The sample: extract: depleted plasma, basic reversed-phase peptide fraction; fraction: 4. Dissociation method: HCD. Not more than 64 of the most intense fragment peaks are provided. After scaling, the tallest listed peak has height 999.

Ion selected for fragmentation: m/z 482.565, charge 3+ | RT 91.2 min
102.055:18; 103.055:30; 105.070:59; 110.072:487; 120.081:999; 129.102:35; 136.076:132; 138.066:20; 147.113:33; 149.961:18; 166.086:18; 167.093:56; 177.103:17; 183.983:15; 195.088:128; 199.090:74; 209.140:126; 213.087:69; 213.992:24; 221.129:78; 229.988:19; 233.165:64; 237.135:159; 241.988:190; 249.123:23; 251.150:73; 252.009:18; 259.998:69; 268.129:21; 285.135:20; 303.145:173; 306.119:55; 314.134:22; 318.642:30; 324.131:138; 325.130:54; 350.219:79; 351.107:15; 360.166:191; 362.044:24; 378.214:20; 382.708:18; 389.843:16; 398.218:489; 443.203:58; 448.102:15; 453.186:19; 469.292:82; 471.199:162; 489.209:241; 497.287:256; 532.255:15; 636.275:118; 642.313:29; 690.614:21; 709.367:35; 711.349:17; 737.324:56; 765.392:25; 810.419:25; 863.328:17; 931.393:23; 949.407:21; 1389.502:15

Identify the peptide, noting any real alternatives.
{"FLHVPDTFEGHF": "firm"}

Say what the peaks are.
102.055,E immonium
110.072,H immonium
120.081,F immonium
166.086,y1
167.093,internal GH-CO
195.088,internal GH
209.140,internal HV-CO
213.087,internal PD
221.129,internal TF-CO
233.165,a2
237.135,internal HV
249.123,internal TF
251.150,internal LH
285.135,y2-H2O
303.145,y2
306.119,internal EGH-H2O
314.134,internal PDT
318.642,y5^2
324.131,internal EGH
350.219,internal LHV
360.166,y3
398.218,b3
469.292,a4
471.199,y4-H2O
489.209,y4
497.287,b4
636.275,y5
709.367,b6
737.324,y6
810.419,b7
931.393,y8-H2O
949.407,y8